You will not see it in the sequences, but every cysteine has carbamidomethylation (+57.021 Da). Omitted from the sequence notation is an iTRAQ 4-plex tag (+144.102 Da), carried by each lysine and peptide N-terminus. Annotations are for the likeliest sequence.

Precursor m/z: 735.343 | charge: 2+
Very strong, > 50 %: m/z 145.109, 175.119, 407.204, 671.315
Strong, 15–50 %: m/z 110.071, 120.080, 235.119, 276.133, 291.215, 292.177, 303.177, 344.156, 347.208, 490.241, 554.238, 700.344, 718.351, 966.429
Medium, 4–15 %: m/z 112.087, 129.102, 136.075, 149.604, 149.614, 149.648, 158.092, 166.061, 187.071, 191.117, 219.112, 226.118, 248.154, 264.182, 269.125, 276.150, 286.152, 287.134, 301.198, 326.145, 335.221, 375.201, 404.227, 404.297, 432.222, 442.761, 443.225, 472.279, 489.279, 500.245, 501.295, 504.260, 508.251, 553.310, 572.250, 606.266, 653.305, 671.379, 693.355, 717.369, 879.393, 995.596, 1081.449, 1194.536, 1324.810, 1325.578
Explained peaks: [(175.119, "y(1) +R"), (303.177, "y(2) +Q"), (432.222, "y(3) +E"), (879.393, "y(7)"), (966.429, "y(8) +S"), (1081.449, "y(9) +D"), (1194.536, "y(10) +I"), (276.150, "b(1) +M"), (504.260, "b(3) +ID"), (158.092, "y(1)-NH3"), (286.152, "y(2)-NH3"), (248.154, "a(1)"), (112.087, "imm R-NH3"), (120.080, "imm F"), (145.109, "cleaved tag")]
Potential peptides:
* MIDSFGNEEQR (confident, 99%)
Mods: only the fixed ones
Chemical formula: C58[13C]3H96N17[15N]O22S
Calculated mass: 1468.6738 Da
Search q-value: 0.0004
Termini: one end was not made by the enzyme
Residues whose order the peaks leave open: F5-E8

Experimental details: The biological material was derived from Mus musculus. The sample: material: sperm; itraq mix: Cmtm4 knockout and wild type. Digest: trypsin. MS/MS acquired on Q Exactive.